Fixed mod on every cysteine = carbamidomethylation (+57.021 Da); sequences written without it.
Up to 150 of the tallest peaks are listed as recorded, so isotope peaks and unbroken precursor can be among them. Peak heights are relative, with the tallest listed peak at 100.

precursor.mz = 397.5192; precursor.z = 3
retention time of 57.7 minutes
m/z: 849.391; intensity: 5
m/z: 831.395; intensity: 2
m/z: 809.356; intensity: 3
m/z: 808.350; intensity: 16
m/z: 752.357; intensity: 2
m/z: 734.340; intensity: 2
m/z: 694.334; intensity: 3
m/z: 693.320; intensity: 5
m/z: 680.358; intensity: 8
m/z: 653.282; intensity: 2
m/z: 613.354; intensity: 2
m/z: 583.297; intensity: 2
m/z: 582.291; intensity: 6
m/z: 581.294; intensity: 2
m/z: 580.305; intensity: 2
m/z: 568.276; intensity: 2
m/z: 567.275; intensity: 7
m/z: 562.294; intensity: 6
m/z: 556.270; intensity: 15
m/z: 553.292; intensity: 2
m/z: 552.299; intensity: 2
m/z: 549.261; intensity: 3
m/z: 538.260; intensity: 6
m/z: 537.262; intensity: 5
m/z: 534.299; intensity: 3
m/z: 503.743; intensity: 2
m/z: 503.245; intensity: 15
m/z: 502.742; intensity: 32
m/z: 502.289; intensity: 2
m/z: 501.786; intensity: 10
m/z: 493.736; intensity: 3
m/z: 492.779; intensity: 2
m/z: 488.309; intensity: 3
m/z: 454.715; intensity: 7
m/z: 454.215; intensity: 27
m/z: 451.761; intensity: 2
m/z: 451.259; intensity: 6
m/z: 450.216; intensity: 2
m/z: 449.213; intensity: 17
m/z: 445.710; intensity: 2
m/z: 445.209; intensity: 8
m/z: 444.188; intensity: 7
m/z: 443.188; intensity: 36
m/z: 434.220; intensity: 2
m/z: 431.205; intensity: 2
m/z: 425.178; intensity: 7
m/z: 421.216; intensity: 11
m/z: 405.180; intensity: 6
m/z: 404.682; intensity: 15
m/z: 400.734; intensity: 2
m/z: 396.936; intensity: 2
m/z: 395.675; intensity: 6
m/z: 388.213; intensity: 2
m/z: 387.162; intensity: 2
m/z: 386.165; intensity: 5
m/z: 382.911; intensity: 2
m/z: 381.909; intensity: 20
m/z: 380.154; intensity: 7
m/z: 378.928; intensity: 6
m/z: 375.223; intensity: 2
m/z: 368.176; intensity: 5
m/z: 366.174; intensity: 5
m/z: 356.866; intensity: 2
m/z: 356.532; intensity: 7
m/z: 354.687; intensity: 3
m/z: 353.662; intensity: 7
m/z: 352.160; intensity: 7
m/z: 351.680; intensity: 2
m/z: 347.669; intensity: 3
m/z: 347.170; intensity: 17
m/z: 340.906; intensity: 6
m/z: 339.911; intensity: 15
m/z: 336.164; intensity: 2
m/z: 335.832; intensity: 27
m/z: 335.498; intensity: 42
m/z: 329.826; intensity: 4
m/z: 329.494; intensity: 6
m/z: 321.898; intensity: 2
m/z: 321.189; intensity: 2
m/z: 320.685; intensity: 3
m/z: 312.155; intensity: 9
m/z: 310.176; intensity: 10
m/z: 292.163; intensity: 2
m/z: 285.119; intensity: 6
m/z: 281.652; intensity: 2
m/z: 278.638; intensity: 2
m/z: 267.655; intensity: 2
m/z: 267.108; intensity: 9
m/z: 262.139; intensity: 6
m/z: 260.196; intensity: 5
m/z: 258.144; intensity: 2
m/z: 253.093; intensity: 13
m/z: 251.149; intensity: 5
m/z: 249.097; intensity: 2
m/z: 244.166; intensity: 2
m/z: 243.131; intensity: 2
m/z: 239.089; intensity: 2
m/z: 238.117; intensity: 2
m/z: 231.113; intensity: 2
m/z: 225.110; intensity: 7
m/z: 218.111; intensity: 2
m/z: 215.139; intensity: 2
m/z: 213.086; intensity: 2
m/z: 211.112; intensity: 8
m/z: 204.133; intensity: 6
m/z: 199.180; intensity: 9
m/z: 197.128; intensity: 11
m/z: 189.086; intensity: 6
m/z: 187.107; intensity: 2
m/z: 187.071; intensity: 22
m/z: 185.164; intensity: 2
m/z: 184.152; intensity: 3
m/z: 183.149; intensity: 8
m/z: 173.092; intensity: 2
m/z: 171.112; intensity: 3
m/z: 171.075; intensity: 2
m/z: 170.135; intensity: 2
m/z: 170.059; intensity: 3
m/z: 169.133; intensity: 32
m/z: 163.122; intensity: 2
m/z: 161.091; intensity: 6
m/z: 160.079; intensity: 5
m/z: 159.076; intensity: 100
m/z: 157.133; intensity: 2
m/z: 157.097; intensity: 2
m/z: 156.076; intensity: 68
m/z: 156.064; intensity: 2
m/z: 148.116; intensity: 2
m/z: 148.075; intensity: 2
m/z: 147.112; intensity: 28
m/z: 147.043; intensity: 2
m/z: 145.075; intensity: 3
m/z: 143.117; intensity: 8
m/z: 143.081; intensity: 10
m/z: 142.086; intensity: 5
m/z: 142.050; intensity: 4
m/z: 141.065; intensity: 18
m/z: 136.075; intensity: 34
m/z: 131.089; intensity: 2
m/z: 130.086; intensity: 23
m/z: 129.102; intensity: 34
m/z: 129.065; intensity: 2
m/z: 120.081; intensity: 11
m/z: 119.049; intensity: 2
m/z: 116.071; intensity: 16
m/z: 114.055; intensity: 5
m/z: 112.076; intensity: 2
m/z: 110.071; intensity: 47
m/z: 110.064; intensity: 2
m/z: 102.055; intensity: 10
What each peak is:
156.076: y1
285.119: y2
386.165: y3
443.188: y4
556.270: y5
278.638: y5^2
347.170: y6^2
808.350: y7
404.682: y7^2
454.215: y8^2
502.742: y9^2
335.498: y9^3
538.260: y10^2
187.071: b2
267.108: y2-H2O
425.178: y4-H2O
395.675: y7-H2O^2
445.209: y8-H2O^2
493.736: y9-H2O^2
159.076: a2
143.117: LG-CO internal
169.133: PV-CO internal
171.112: LG internal
197.128: PV internal
251.149: HL internal
253.093: DH internal
312.155: PVD internal
352.160: VDH internal
366.174: DHL internal
449.213: PVDH internal
562.294: PVDHL internal
102.055: Imm-E
110.071: Imm-H
160.079: a2+i
170.135: PV-CO internal+i
335.832: y9^3+i
336.164: y9^3+2i
347.669: y6^2+i
405.180: y7^2+i
444.188: y4+i
445.710: y8-H2O^2+i
450.216: PVDH internal+i
454.715: y8^2+i
503.245: y9^2+i
503.743: y9^2+2i
809.356: y7+i
Proposed sequence: DAPVDHLGTEH
Confidence in the match: 0.99
Also possible: none
Molecular formula: C50H75N15O19; Theoretical neutral mass: 1189.5364 Da; Intensity explained: 56%

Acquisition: Sample: Homo sapiens. Sample conditions: material: colorectal tissue, microdissected cells (FFPE); clinical group: normal mucosa. Fragmentation | HCD.